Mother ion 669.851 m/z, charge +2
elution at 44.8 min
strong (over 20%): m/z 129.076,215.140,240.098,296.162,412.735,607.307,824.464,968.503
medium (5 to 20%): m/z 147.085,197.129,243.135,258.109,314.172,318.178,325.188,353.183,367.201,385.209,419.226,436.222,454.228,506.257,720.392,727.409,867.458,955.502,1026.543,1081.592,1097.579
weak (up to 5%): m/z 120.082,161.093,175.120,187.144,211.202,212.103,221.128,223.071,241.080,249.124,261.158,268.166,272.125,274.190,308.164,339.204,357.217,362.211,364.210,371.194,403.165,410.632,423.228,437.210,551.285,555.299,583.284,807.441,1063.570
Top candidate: EQLTFITSTGNK
Probability correct: 0.99
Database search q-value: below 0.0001
Measured neutral mass: 1337.687 Da
Order not fixed by the main ion series: E1-Q2, N11-K12
Fragment matches: imm(F) = 120.082, b2-H2O+ = 240.098, b2-NH3+ = 241.080, b2+ = 258.109, y2+ = 261.158, y3+ = 318.178, b3-H2O+ = 353.183, int(LTF) = 362.211, b3+ = 371.194, y4+ = 419.226, b4-H2O+ = 454.228, y5+ = 506.257, y6+ = 607.307, y7+ = 720.392, y8+ = 867.458, y9+ = 968.503, y10+ = 1081.592
Probable second peptide in the scan: EIAAMPPQVEVR (2+), giving y1+ = 175.120, b2+ = 243.135, y2+ = 274.190, b3+ = 314.172, b4+ = 385.209, y6+ = 727.409, y7+ = 824.464, y8+ = 955.502, y9+ = 1026.543, y10+ = 1097.579

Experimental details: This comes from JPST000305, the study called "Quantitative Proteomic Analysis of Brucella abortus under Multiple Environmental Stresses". Sample organism: Brucella abortus. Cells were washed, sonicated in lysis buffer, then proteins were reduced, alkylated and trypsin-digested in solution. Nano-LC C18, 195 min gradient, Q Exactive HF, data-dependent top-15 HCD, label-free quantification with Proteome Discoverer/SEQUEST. Sample details: strain: 104-M; material: cells. The enzyme used for digestion was trypsin.